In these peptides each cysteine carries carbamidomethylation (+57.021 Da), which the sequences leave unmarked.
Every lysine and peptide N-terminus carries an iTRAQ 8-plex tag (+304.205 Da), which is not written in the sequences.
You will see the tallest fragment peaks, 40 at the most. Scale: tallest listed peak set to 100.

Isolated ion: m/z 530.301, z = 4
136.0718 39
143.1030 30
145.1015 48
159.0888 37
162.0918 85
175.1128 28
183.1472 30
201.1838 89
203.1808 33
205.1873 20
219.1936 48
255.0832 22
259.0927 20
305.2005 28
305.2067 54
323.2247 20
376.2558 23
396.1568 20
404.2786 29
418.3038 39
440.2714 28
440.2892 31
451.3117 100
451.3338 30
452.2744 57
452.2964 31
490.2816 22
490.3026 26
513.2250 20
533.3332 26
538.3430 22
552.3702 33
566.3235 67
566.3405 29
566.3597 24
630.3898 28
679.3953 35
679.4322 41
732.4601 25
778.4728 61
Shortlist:
1) FNLVVAQDGTGNFK	0.90
Modified residues: only the fixed ones
Elemental formula: C82[13C]14H152N24[15N]2O27
Intensity explained: 25%
Stretches of unproven order: V5-F13
Peak annotations:
tag ion	305.2067
y(1)	451.3117
b(1)	452.2744
b(2)	566.3235
b(3)	679.3953
b(4)	778.4728

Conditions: Organism: Arachis hypogaea. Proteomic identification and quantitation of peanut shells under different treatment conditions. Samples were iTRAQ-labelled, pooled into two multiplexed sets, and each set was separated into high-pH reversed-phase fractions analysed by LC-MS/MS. Experimental condition: run type: fraction series; material: shell; extract: high-pH reversed-phase peptide fraction; itraq channels: mixed treatment conditions. The protease here was trypsin. Acquisition instrument: TripleTOF 5600.